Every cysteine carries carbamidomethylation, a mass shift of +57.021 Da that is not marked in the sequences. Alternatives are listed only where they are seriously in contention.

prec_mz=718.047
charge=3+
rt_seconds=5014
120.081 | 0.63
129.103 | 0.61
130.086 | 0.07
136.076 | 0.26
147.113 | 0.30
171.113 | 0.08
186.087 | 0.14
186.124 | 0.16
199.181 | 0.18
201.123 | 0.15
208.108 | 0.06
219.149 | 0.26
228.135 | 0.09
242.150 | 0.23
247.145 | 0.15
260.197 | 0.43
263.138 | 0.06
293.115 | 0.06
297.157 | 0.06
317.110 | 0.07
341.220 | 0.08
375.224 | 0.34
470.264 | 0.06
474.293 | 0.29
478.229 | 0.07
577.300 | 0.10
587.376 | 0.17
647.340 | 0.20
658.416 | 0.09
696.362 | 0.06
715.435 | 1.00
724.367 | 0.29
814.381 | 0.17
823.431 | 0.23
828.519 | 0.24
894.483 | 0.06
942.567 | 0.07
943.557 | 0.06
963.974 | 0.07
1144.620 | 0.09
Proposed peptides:
1. GKEYVFVANSDNLGAIVDLK, near certain, 99%
Share of listed intensity explained: 87%; Cleavages seen: 16 of 19; From protein: UTP--glucose-1-phosphate uridylyltransferase (LOC101248935, A0A3Q7IRS4); Location: 219-238; Protein's organism: Solanum lycopersicum; Observed mass: 2151.119 Da
What each peak is:
y7	715.435
immonium F	120.081
y1-H2O	129.103
y2	260.197
y3	375.224
y1	147.113
y4	474.293
b6	724.367
immonium Y	136.076
VF-CO internal	219.149
y8	828.519
b7	823.431
LGA internal	242.150
y5	587.376
b2	186.124
VF internal	247.145
AN internal	186.087
b5	577.300
NL internal	228.135
y11	1144.620
y6	658.416
VA internal	171.113
GAIV internal	341.220
b4	478.229
y9	942.567
NSD internal	317.110
y1-NH3	130.086
b8	894.483
b3-H2O	297.157
EY internal	293.115
YV internal	263.138

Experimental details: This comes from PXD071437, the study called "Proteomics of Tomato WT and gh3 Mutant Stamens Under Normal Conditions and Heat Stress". Sample from Solanum lycopersicum. Sample details: strain: Micro-Tom; material: stamens from 10 mm floral buds. The peptides come from proteins digested with trypsin. Spectra were acquired on Q Exactive.